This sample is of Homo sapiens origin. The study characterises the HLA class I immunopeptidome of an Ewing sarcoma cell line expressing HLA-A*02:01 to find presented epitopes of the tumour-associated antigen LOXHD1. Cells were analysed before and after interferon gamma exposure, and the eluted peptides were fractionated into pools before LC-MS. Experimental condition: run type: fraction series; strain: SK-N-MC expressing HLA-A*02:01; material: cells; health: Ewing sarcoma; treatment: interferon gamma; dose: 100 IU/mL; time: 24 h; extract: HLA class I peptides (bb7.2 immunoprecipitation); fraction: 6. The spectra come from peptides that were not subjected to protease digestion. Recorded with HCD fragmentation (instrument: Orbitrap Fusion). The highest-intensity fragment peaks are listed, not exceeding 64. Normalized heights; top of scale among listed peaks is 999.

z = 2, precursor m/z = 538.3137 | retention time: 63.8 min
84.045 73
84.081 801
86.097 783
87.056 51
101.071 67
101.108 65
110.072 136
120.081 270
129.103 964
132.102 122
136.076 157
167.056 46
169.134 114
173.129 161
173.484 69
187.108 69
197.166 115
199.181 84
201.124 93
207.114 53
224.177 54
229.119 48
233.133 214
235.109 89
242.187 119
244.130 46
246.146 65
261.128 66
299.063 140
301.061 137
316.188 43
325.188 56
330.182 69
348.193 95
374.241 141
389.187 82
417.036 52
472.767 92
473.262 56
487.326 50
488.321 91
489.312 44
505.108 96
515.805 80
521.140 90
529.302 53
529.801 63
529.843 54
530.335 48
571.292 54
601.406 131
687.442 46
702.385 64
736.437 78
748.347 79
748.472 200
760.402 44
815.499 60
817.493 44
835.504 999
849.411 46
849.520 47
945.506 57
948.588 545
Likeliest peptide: M(+15.99)LQSIIKNI
Chance of being right: 0.99
Precursor mass error: +2.0 ppm; Intensity explained: 34%; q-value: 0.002; From protein: ATP synthase F(0) complex subunit j, mitochondrial (ATP5MJ, P56378); Residues: 1-9; Taxon: Homo sapiens; Precursor neutral mass: 1074.613 Da; Stretches of unproven order: M1-L2, S4-I5
Annotation: 84.045 Q-NH3 immonium | 84.081 K-NH3 immonium | 86.097 L/I immonium | 87.056 N immonium | 101.071 Q immonium | 101.108 K immonium | 132.102 y1 | 229.119 y2-NH3 | 233.133 a2 | 246.146 y2 | 261.128 b2 | 325.188 b3-CH4SO | 374.241 y3 | 389.187 b3 | 472.767 b8^2+ | 487.326 y4 | 529.801 precursor-NH3^2+ | 571.292 b5-H2O | 687.442 y6 | 702.385 b6 | 815.499 y7
Probably mixed in: KLSFIIRTV (2+, m/z 538.85): 242.187 b2 | 488.321 y4 | 601.406 y5 | 748.472 y6 | 835.504 y7 | 948.588 y8